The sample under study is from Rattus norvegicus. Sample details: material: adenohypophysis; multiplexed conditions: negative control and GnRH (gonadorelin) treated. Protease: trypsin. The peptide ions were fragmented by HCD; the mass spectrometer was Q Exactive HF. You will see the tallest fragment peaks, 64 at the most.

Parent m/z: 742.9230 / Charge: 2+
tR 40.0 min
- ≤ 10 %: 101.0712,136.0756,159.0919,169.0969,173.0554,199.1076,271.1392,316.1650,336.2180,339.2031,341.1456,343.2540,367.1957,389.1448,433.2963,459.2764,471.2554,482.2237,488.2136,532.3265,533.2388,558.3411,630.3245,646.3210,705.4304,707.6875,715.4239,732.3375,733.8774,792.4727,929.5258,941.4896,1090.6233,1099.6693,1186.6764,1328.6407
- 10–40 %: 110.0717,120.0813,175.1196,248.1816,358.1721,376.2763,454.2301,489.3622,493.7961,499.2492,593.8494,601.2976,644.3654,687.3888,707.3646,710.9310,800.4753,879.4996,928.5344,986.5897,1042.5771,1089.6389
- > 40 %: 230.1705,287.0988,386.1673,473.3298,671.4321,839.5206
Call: DGNVIFPAPTPK[TMT6plex]
Conf.: almost certain
Calculated mass: 1483.8238 Da
Error: +5.2 ppm
Explained intensity: 59%
Bond coverage: 8 of 11
Taxon: Rattus norvegicus
Precursor neutral mass: 1483.831 Da
Annotation: y1 = 376.2763 | y2 = 473.3298 | y4 = 671.4321 | y6 = 839.5206 | y7 = 986.5897 | y7²⁺ = 493.7961 | y8 = 1099.6693 | b2 = 173.0554 | b3 = 287.0988 | b4 = 386.1673 | b5 = 499.2492 | b6 = 646.3210 | b5-NH3 = 482.2237 | a4 = 358.1721 | a5 = 471.2554 | internal-PA = 169.0969 | internal-PT = 199.1076 | internal-GNV = 271.1392 | internal-FPA = 316.1650 | internal-PAPT = 367.1957 | imm F = 120.0813 | tag ion = 230.1705